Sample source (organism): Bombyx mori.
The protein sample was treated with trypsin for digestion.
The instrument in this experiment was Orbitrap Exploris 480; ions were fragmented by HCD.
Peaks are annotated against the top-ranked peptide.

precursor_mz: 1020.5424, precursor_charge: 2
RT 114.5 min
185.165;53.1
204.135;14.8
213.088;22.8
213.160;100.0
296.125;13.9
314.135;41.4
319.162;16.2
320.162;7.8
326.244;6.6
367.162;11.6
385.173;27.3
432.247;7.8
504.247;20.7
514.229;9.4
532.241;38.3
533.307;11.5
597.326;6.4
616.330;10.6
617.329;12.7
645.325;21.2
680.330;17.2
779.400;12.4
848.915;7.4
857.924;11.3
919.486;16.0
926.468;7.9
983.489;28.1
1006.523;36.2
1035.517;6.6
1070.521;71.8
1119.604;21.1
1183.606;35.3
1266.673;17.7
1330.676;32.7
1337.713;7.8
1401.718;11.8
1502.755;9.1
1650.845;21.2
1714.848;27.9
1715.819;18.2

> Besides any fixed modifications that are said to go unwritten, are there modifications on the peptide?
Yes. On the peptide: oxidation on M14.

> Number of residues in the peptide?
Its length is 19 residues.

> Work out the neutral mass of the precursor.
2039.070 Da, found by subtracting 1.00728 from the m/z and multiplying the difference by 2.

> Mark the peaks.
204.135: y2 +GK, 319.162: y3 +D, 432.247: y4 +L, 680.330: y6 +M[Oxidation]T, 779.400: y7 +V, 926.468: y8 +F, 983.489: y9 +G, 1070.521: y10 +S, 1183.606: y11 +I, 1330.676: y12 +F, 1401.718: y13 +A, 1502.755: y14 +T, 1714.848: y16 +PD, 857.924: y16²⁺, 213.160: b2 +VL, 326.244: b3 +L, 616.330: y6-CH4SO, 919.486: y9-CH4SO, 1006.523: y10-CH4SO, 1119.604: y11-CH4SO, 1266.673: y12-CH4SO, 1337.713: y13-CH4SO, 1650.845: y16-CH4SO, 848.915: y16-H2O²⁺, 185.165: a2, 213.088: int(PD), 296.125: int(PDT-H2O), 314.135: int(PDT), 320.162: int(TAF), 385.173: int(PDTA), 532.241: int(PDTAF), 645.325: int(PDTAFI)

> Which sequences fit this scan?
- VLLPDTAFISGFVM[Oxidation]TLDGK 99%

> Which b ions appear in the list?
b2 and b3.

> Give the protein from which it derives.
Inter-alpha-trypsin inhibitor heavy chain H4-like (A0A8R2HM57), residues 96 to 114 (shared; other genes: 3).

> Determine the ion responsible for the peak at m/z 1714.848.
m/z 1714.848: y16, the last 16 residues (PDTAFISGFVMTLDGK), charge 1+.